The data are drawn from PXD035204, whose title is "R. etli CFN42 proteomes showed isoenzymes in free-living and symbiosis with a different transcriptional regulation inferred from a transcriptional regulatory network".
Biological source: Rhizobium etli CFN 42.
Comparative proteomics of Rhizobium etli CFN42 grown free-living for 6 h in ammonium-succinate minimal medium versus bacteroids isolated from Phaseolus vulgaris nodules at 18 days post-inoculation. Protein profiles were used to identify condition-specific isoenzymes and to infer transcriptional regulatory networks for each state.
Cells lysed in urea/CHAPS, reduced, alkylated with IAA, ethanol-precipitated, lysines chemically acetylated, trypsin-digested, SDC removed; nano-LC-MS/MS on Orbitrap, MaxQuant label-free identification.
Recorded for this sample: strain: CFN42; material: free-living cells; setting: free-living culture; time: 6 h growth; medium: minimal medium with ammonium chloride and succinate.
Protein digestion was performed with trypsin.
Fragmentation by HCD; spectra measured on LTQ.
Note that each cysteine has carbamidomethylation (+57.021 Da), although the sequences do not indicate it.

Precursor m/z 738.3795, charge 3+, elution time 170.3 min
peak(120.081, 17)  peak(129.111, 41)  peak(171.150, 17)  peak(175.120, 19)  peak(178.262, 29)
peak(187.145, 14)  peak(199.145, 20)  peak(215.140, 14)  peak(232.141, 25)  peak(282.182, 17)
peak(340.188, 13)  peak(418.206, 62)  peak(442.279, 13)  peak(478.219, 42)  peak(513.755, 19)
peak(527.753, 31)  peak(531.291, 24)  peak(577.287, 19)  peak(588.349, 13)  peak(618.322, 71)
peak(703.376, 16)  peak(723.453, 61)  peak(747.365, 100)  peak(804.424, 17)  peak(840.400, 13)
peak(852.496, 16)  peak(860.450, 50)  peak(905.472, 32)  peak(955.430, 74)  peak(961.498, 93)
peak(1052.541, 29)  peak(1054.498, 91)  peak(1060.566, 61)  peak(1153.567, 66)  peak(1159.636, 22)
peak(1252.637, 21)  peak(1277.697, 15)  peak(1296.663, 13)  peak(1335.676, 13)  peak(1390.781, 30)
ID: LFDHGAAQDVVVTLESLGEGR
Estimated confidence: almost certain
PTMs: none; Chemical formula: C96H153N27O33; Theoretical neutral mass: 2212.1124 Da; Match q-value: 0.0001; Protein match: Hemerythrin-like domain-containing protein (RHE_PF00513, Q2JYD4); Organism: Rhizobium etli; Precursor neutral mass: 2212.117 Da; Residues the ladder does not order: L1-Q8, G18-E19
Fragment matches:
mz,ion
175.120,y1
232.141,y2
418.206,y4
531.291,y5
618.322,y6
747.365,y7
860.450,y8
961.498,y9
1060.566,y10
1159.636,y11
840.400,b8
955.430,b9
478.219,b9++
1054.498,b10
527.753,b10++
1153.567,b11
577.287,b11++
1252.637,b12
1335.676,b13-H2O
171.150,internal-VV-CO
187.145,internal-TL-CO
199.145,internal-VV
215.140,internal-TL
120.081,immonium F